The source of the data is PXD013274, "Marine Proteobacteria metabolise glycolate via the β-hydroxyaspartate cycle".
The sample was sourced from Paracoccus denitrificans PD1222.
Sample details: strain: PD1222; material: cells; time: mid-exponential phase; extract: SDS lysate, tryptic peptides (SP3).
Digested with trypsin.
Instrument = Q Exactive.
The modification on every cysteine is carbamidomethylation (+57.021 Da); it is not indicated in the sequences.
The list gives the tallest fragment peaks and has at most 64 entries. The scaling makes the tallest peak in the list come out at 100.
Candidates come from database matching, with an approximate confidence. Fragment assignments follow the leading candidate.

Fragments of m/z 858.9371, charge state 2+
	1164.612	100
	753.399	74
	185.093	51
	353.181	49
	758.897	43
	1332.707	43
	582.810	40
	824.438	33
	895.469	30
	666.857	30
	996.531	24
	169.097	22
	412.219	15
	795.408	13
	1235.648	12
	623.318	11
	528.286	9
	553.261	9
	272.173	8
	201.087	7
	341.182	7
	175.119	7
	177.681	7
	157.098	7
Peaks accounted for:
internal PS-CO	157.098
internal PA	169.097
y1	175.119
internal PS	185.093
b2	201.087
y2	272.173
internal APAT	341.182
internal PSPA	353.181
internal PATAA	412.219
y5	528.286
b6	553.261
y12²⁺	582.810
y14²⁺	666.857
y7	753.399
y16²⁺	758.897
y8	824.438
y9	895.469
y10	996.531
y12	1164.612
y13	1235.648
y14	1332.707
Peptide call: AEPSPAPATAAPQAANPR
Confidence: very high
Mass error: +0.3 ppm; Share of listed intensity explained: 95%; Backbone bonds with an ion: 11 of 17; From protein: Type-4 uracil-DNA glycosylase (Pden_0438, A1AZ58); Organism: Paracoccus denitrificans